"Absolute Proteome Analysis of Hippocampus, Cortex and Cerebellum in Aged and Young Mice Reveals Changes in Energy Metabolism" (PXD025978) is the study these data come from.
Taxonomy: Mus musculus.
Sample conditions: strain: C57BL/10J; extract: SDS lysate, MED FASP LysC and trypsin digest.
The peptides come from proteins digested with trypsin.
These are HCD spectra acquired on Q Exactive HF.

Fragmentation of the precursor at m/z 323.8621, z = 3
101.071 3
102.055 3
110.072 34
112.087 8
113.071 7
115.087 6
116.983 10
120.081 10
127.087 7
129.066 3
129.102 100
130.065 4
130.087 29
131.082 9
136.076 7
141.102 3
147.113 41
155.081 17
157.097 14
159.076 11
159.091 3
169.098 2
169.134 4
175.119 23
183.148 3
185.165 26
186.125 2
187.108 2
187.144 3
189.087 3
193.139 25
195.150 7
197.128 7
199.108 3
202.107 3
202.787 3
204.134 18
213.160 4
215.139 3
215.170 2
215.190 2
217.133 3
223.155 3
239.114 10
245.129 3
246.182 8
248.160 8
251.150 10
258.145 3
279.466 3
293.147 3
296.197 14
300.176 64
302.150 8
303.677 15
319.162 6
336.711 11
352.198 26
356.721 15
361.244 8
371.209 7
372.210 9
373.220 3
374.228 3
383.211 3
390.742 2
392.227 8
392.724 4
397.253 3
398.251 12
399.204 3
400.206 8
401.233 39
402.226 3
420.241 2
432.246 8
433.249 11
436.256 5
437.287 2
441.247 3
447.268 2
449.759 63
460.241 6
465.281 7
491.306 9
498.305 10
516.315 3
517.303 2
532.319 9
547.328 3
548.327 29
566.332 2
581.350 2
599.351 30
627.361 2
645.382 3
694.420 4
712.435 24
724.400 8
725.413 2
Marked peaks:
147.113  y1 +K
248.160  y2 +T
361.244  y3 +I
498.305  y4 +H
599.351  y5 +T
300.176  y5++
712.435  y6 +L
356.721  y6++
159.076  b2 +TG
258.145  b3 +V
129.102  y1-H2O
130.087  y1-NH3
694.420  y6-H2O
397.253  y7-H2O++
131.082  a2
352.198  int(LTH)
465.281  int(LTHI)
110.072  immonium H
Plausible peptides:
- TGVLTHITK 99%
Precursor error: -1.0 ppm
Bonds covered: 7 of 8
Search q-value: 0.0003
From protein: Protocadherin Fat 2 (Fat2, Q5F226)
Protein's organism: Mus musculus
Residues the ladder does not order: T1-G2